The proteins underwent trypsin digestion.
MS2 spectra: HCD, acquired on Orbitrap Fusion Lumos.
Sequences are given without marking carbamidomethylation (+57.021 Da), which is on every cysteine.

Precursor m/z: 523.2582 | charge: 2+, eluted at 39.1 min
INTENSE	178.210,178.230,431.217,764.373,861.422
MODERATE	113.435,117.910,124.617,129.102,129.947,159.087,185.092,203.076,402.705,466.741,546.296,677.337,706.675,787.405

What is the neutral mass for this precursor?
Result 1044.502 Da; calc: (m/z − 1.00728) × 2.

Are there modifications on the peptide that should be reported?
Yes, it has acetylation on the N-terminus and a diglycine remnant of ubiquitin on K6.

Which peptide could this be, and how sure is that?
  (ac)-AAPSMK(gg)ER (firm, 99%)

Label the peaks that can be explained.
546.296 y3; 677.337 y4; 764.373 y5; 861.422 y6; 431.217 y6^2; 466.741 y7^2; 185.092 b2

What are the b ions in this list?
b2.

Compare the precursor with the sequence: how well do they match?
The mass error is -0.4 ppm, as the calculated m/z is 523.2584.

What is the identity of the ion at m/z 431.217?
The identity of the m/z 431.217 peak is y6^2: the last 6 residues (PSMKER), charge 2+.

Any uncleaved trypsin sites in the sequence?
No.